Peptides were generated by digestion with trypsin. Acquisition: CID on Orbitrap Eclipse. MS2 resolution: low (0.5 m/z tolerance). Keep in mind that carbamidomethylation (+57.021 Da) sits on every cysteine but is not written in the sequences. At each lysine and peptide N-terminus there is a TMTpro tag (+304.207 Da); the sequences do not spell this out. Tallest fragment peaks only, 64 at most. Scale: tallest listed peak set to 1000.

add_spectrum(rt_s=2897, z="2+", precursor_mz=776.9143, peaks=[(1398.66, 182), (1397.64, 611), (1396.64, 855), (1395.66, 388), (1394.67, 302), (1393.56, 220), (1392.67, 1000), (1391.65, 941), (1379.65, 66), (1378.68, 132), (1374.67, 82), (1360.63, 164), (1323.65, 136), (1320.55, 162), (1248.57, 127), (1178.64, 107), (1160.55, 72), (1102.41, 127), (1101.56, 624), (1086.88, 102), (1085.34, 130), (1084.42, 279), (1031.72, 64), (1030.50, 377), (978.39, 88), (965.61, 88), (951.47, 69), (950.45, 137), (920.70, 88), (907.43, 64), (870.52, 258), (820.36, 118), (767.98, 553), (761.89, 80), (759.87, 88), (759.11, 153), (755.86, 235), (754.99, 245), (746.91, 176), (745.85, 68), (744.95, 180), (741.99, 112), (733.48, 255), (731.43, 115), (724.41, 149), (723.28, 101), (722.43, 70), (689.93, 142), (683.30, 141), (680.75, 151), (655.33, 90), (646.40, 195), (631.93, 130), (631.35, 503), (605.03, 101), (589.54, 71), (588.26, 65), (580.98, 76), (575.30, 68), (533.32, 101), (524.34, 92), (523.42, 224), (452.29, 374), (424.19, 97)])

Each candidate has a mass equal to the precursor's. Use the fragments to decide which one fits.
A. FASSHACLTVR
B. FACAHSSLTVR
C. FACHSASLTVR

Pick C, FACHSASLTVR.

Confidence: 99%
Fragment annotation:
452.29	b1
523.42	b2
524.34	b2 iso1
533.32	b7++
575.30	y5
580.98	b8-H2O++
646.40	y6
655.33	a3
683.30	b3
689.93	b10++
733.48	y7
767.98	prec-H2O++
820.36	b4
870.52	y8
907.43	b5
950.45	a6
978.39	b6
1030.50	y9
1101.56	y10
1102.41	y10 iso1
1160.55	b8-H2O
1178.64	b8
1360.63	b10-H2O
1378.68	b10
1379.65	b10 iso1